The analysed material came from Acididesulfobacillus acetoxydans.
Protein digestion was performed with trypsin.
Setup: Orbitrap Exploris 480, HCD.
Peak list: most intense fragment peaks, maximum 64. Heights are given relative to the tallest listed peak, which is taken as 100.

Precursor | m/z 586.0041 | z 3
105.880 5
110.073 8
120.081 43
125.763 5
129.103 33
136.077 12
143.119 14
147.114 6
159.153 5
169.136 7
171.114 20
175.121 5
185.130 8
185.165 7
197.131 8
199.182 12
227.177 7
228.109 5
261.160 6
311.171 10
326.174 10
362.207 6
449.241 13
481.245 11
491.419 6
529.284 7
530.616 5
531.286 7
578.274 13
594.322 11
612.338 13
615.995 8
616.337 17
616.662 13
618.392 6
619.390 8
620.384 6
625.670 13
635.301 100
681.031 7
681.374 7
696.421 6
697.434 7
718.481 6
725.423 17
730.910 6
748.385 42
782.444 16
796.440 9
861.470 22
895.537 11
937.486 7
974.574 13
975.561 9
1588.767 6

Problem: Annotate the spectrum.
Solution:
m/z 635.301: y7
m/z 748.385: y8
m/z 129.103: y1-H2O
m/z 861.470: y9
m/z 171.114: b2
m/z 782.444: b8
m/z 143.119: a2
m/z 449.241: y5
m/z 578.274: y6
m/z 974.574: y10
m/z 612.338: internal-PVNSTI
m/z 895.537: b9
m/z 311.171: internal-PVN
m/z 362.207: y4
m/z 147.114: y1

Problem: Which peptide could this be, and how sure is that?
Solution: VAPVNSTILLLGESGTGK (very strong, 99%)

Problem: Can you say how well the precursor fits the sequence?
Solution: Using the theoretical m/z of 585.9999, one obtains an error of +7.2 ppm.

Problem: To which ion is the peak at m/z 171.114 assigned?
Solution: The peak at m/z 171.114 is the ion b2, which here means the first 2 residues (VA), charge 1+.

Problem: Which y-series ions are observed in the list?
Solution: y1, y4, y5, y6, y7, y8, y9 and y10.

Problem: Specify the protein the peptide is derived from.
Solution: Nif-specific regulatory protein (DEACI_1610, A0A8S0VYX0), residues 170 to 187.